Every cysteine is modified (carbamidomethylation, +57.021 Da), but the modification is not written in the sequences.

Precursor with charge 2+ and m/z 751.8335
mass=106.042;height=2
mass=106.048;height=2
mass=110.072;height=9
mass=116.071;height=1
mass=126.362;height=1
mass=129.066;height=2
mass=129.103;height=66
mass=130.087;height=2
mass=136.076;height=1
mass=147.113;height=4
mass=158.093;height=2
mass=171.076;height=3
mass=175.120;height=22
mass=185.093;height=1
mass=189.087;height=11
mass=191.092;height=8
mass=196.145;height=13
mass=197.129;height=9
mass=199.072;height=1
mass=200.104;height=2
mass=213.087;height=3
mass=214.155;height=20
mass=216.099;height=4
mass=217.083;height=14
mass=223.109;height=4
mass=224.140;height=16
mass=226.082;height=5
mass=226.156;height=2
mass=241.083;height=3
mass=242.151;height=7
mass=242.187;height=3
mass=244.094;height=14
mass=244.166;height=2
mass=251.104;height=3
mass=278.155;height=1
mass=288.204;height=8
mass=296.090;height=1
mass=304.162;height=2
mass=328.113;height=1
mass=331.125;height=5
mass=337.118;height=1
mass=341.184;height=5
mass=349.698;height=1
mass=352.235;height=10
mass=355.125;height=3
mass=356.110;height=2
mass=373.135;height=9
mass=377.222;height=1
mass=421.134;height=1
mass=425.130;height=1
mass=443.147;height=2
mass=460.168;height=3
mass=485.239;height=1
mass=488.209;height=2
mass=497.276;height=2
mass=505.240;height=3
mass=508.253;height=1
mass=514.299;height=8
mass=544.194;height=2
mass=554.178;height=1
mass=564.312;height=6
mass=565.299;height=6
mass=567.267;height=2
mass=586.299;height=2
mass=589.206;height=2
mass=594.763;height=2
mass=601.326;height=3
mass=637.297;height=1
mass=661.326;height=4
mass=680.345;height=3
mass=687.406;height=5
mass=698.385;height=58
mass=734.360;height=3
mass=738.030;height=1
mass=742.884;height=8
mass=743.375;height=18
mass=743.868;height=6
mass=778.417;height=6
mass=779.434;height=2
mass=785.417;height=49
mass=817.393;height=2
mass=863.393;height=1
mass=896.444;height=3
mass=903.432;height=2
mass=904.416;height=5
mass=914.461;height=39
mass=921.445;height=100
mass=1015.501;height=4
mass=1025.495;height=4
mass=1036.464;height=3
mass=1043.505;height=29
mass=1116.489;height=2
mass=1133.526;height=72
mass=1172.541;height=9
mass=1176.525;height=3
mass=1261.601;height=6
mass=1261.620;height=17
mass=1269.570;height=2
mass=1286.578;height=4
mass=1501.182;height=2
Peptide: SENEEESPSPELR (99%)
Calculated mass: 1501.6532 Da
Mass error: -0.5 ppm
Cleavages seen: 10 of 12
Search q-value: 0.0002
Source protein: DUF1876 domain-containing protein (SRIMR7_18585, A0ABY3Z264)
Position in protein: 2-14
Measured neutral mass: 1501.652 Da
Order taken from the database: S1-E2, P10-E11
Peaks accounted for: 158.09 = y1-NH3; 175.12 = y1; 189.09 = a2; 199.07 = b2-H2O; 217.08 = b2; 288.20 = y2; 331.13 = b3; 341.18 = y6-NH3++; 349.70 = y6++; 355.13 = int. ENE-H2O; 373.14 = int. ENE; 443.15 = b4-NH3; 460.17 = b4; 497.28 = y4-NH3; 514.30 = y4; 589.21 = b5; 601.33 = y5; 698.39 = y6; 785.42 = y7; 896.44 = y8-H2O; 914.46 = y8; 1025.50 = y9-H2O; 1043.51 = y9; 1172.54 = y10; 1269.57 = y11-NH3; 1286.58 = y11

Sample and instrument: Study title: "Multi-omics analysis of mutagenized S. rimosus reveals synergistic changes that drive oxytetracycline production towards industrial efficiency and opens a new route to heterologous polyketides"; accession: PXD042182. Species: Streptomyces rimosus subsp. rimosus. Sample conditions: material: cells. Cleaved with trypsin. Spectra from Q Exactive HF. The software merged each recognised isotope cluster into one peak at charge 1.